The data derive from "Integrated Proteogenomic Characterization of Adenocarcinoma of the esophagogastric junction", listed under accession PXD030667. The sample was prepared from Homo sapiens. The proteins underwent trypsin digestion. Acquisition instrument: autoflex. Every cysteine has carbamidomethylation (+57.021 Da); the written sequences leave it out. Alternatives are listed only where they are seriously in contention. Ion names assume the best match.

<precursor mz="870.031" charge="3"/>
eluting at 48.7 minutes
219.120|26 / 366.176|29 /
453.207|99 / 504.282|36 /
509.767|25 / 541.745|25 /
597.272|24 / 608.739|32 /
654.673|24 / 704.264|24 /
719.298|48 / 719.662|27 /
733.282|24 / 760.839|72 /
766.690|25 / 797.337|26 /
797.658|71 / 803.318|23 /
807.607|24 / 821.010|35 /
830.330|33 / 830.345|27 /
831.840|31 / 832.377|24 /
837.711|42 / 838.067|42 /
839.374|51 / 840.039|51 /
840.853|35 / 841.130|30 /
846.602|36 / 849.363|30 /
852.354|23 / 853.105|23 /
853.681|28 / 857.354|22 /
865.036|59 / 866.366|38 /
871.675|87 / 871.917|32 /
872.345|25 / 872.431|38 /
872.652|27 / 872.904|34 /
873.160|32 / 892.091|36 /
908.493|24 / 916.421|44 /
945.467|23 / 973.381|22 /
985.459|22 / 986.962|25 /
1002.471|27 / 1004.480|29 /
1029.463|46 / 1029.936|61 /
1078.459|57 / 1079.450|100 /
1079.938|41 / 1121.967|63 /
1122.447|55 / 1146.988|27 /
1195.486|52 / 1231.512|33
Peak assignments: y4+ 504.282; y8++ 509.767; y12++ 760.839; y15++ +S(ph)EE 973.381; y16++ +L 1029.936; y17++ +P 1078.459; y18++ +S 1121.967; y19++ +F 1195.486; y19+++ 797.337; y20+++ +A 821.010; b3+ +FAF 366.176; b4+ +S 453.207; b7+ +PLS(ph) 830.345; b20++ 1231.512; y17-H3PO4++ 1029.463
ID: FAFSPLS(ph)EEEEEDEQKEPM(ox)LK (very high)
Modified residues: phosphorylation on S7 and oxidation on M19 | Molecular formula: C110H167N24O45PS | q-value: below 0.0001 | Protein: Transmembrane protein 87A (TMEM87A, Q8NBN3) | Precursor neutral mass: 2607.071 Da | Residues the ladder does not order: E10-D13, E14-E17, P18-L20